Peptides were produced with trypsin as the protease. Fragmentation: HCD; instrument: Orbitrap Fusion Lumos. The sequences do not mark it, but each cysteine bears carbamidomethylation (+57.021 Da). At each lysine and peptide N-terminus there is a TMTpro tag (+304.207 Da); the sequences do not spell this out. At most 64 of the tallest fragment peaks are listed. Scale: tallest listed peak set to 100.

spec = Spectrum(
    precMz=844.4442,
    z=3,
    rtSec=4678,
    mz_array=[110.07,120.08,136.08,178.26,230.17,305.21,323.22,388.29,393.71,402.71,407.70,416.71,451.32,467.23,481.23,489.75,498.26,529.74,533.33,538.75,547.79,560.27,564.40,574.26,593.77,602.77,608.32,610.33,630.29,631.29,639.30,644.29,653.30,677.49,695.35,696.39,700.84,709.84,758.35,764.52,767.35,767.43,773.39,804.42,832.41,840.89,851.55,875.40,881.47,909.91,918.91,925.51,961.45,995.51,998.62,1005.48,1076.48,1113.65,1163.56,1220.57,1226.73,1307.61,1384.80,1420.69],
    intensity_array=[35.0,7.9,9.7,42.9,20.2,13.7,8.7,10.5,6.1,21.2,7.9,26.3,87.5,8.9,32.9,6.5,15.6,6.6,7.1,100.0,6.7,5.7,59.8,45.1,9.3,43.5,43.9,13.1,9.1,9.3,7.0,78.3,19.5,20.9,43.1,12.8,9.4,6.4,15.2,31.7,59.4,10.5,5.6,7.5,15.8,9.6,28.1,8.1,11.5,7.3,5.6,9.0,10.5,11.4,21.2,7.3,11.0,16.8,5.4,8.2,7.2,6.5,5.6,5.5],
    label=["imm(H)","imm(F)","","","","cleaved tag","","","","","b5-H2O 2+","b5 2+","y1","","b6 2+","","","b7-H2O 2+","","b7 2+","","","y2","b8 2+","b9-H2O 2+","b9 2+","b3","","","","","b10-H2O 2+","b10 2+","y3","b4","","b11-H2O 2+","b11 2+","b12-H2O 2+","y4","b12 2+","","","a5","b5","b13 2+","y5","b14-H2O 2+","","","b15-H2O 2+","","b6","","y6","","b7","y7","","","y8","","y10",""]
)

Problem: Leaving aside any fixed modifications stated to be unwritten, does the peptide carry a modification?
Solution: No, none.

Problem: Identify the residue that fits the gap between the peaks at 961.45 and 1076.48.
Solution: The gap is 115.03, which matches aspartate (D), residue mass 115.03.

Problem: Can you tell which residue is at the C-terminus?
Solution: K, that is, lysine.

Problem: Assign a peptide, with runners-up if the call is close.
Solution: TSDSHEDAGTLDFSSLLK
Probability: 0.99

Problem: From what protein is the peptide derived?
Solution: Myosin-binding protein C, cardiac-type (Mybpc3, Q3UIK0), residues 289 to 306.

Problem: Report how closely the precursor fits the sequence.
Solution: The calculated value is m/z 844.4422, and the resulting error is +2.4 ppm.

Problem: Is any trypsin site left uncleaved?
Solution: None present.